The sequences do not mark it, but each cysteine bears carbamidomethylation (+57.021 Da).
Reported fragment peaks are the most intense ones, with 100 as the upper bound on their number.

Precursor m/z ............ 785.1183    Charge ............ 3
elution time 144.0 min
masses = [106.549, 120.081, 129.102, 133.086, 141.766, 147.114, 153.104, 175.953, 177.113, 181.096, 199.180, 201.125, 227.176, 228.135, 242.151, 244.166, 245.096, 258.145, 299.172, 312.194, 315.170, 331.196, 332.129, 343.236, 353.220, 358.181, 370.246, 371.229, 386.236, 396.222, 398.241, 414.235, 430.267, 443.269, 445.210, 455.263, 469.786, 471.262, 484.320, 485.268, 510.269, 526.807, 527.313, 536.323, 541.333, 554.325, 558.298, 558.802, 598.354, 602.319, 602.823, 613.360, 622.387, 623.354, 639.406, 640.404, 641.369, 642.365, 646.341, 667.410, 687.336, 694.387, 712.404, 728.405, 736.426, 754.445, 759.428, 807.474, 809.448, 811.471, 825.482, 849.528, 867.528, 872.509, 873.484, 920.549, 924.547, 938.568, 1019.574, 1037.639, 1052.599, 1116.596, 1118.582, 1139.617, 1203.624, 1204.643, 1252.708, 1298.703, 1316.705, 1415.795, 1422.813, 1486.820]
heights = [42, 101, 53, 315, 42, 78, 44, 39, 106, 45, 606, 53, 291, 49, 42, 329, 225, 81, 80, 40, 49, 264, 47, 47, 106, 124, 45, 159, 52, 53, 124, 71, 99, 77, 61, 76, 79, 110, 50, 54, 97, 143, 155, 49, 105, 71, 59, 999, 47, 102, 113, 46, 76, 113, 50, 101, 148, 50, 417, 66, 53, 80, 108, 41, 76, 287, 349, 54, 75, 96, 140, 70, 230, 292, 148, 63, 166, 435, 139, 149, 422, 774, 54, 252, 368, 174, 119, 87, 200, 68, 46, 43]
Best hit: IISGLGVGGIAVLSPM(ox)LISEVSPK - very high, 99%
Mods: oxidation on M16
Chemical formula: C106H185N25O32S
Theoretical neutral mass: 2352.3338 Da
Backbone bonds with an ion: 17 of 23
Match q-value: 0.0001
Neutral mass: 2352.333 Da
Residues whose order the peaks leave open: S3-G4, L5-G6, P15-M16, S19-E20
Peaks accounted for: 129.10 -> y1-H2O, 147.11 -> y1, 199.18 -> a2, 201.13 -> internal IS, 227.18 -> b2, 228.14 -> internal GLG, 242.15 -> internal GIA, 244.17 -> y2, 245.10 -> internal PM(ox), 258.15 -> internal ISG, 299.17 -> internal GGIA, 331.20 -> y3, 332.13 -> internal SPM(ox), 343.24 -> a4, 353.22 -> b4-H2O, 358.18 -> internal PM(ox)L, 371.23 -> b4, 430.27 -> y4, 445.21 -> internal LSPM(ox), 471.26 -> internal PM(ox)LI, 526.81 -> y10-CH4SO²⁺, 527.31 -> y10-CH4SO²⁺ 13C, 541.33 -> b6, 558.30 -> internal PM(ox)LIS, 558.80 -> y10²⁺, 602.32 -> y11²⁺, 602.82 -> y11²⁺ 13C, 622.39 -> b7-H2O, 640.40 -> b7, 646.34 -> y6, 687.34 -> internal PM(ox)LISE, 754.45 -> b9, 759.43 -> y7, 849.53 -> b10-H2O, 867.53 -> b10, 872.51 -> y8, 920.55 -> b11-H2O, 938.57 -> b11, 1037.64 -> b12, 1052.60 -> y10-CH4SO, 1116.60 -> y10, 1203.62 -> y11, 1252.71 -> y12-CH4SO, 1298.70 -> y12-H2O, 1316.71 -> y12, 1415.80 -> y13, 1422.81 -> y14-CH4SO, 1486.82 -> y14

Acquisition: In terms of species, the sample is from Saccharomyces cerevisiae. Sample details: material: mitochondria. Protein digestion was performed with trypsin. Tandem mass spectra were obtained on Orbitrap Exploris 480.